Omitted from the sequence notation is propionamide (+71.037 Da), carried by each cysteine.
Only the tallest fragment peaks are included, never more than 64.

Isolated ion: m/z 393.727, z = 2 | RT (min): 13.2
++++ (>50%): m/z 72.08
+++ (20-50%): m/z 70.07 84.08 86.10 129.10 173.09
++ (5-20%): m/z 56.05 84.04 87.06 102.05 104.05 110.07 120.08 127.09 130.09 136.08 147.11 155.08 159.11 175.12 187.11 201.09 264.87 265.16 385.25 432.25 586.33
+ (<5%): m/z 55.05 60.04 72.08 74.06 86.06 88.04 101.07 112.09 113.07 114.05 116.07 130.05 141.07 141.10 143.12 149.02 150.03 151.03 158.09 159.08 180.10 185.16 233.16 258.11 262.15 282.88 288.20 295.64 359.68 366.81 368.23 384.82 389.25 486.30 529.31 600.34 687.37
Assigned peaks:
  60.04 S immonium
  70.07 P immonium
  72.08 V immonium
  74.06 T immonium
  86.10 L/I immonium
  87.06 N immonium
  112.09 R-NH3 immonium
  158.09 y1-NH3
  159.11 a2
  175.12 y1
  187.11 b2
  288.20 y2
  368.23 y3-NH3
  385.25 y3
  486.30 y4
  600.34 y5
  687.37 y6
Call: VSNTPLR - 99%
PTMs: none | Intensity explained: 46% | Backbone bonds with an ion: 6 of 6 | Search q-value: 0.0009 | Species: Homo sapiens | Measured neutral mass: 785.439 Da | Order taken from the database: none

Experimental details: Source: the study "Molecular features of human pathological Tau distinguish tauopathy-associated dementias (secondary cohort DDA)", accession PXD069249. Origin (species): Homo sapiens. Pathological Tau was isolated from post-mortem brain tissue of people with different tauopathies to find disease-specific molecular features. This subset compares progressive supranuclear palsy, corticobasal degeneration and Pick's disease in one brain region (Brodmann area 39). The sample: material: brain tissue, Brodmann area 39; extract: sarkosyl-insoluble fraction; clinical group: progressive supranuclear palsy. Digestion enzyme: trypsin. Fragmentation was carried out by HCD, with Q Exactive HF as the instrument.